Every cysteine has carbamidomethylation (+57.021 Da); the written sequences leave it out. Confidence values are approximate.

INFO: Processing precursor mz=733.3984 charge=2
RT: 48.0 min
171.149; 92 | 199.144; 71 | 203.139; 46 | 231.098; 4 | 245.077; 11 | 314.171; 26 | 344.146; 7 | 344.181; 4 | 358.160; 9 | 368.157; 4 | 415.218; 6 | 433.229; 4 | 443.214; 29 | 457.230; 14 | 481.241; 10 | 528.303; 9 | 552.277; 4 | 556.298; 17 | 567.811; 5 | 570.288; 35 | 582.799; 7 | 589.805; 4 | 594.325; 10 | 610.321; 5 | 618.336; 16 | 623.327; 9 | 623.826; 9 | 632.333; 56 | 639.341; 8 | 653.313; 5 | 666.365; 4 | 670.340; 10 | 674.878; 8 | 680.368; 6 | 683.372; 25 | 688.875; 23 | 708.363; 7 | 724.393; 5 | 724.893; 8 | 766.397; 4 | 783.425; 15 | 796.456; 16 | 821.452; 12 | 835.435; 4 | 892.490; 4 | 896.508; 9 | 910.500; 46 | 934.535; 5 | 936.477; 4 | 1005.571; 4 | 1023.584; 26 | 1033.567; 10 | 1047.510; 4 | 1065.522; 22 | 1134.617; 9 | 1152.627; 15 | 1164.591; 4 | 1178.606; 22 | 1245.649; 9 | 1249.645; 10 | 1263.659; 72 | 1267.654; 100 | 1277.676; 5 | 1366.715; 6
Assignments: 203.14 [y2], 433.23 [y4], 570.29 [y5], 683.37 [y6], 796.46 [y7], 910.50 [y8], 1023.58 [y9], 1152.63 [y10], 1267.65 [y11], 1366.72 [y12], 199.14 [b2], 314.17 [b3], 443.21 [b4], 556.30 [b5], 670.34 [b6], 783.43 [b7], 896.51 [b8], 1033.57 [b9], 1134.62 [b10], 567.81 [b10²⁺], 1263.66 [b11], 632.33 [b11²⁺], 688.88 [b12²⁺], 415.22 [y4-H2O], 552.28 [y5-H2O], 892.49 [y8-H2O], 1005.57 [y9-H2O], 1249.65 [y11-H2O], 653.31 [b6-NH3], 766.40 [b7-NH3], 1245.65 [b11-H2O], 623.33 [b11-H2O²⁺], 623.83 [b11-NH3²⁺], 680.37 [b12-NH3²⁺], 171.15 [a2], 528.30 [a5], 724.39 [precursor-H2O²⁺], 231.10 [int TE], 245.08 [int DE], 344.15 [int VDE], 344.18 [int TEL], 358.16 [int DEL], 368.16 [int HTE], 457.23 [int VDEL], 481.24 [int LHTE], 724.89 [precursor-H2O²⁺ isotope]
Peptide: VVDELNLLHTELA 99%
Monoisotopic mass: 1464.7824 Da
Precursor mass error: -0.1 ppm
Explained intensity: 86%
Cleavages seen: 12 of 12
Neutral mass: 1464.782 Da

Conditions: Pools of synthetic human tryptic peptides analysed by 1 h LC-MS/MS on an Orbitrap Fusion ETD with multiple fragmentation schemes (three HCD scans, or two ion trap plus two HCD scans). The data were collected using HCD fragmentation. Source: synthetic peptides.